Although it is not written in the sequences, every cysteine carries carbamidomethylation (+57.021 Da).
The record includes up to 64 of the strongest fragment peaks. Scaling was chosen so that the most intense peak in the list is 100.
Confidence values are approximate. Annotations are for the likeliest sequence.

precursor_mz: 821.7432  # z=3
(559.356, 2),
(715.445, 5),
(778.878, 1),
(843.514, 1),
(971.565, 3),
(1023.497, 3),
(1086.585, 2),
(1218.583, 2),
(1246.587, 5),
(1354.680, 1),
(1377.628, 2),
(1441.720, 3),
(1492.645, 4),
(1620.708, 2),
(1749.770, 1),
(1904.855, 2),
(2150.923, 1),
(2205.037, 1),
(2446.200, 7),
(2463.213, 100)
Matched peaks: 2463.213 [p] | 1246.587 [b(10)] | 715.445 [y(7)] | 1492.645 [b(12)] | 1441.720 [y(13)] | 971.565 [y(9)] | 1904.855 [b(16)] | 1086.585 [y(10)] | 1377.628 [b(11)] | 1620.708 [b(13)] | 1218.583 [a(10)] | 559.356 [y(5)] | 1354.680 [y(12)] | 843.514 [y(8)] | 778.878 [y(14)^2]
Suggested sequence: TRPEFYLN(deam)SHMDQQGVISAIR
Probability correct: 0.40
Other candidates: none found
Neutral mass: 2462.208 Da

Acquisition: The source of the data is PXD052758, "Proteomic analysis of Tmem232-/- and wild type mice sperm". Source species: Mus musculus. Recorded for this sample: material: sperm from caudal epididymis; time: 8 weeks old; multiplexed genotypes: Tmem232 knockout and wild type. enzyme=trypsin. The instrument used was timsTOF Pro. The software merged each recognised isotope cluster into one peak at charge 1.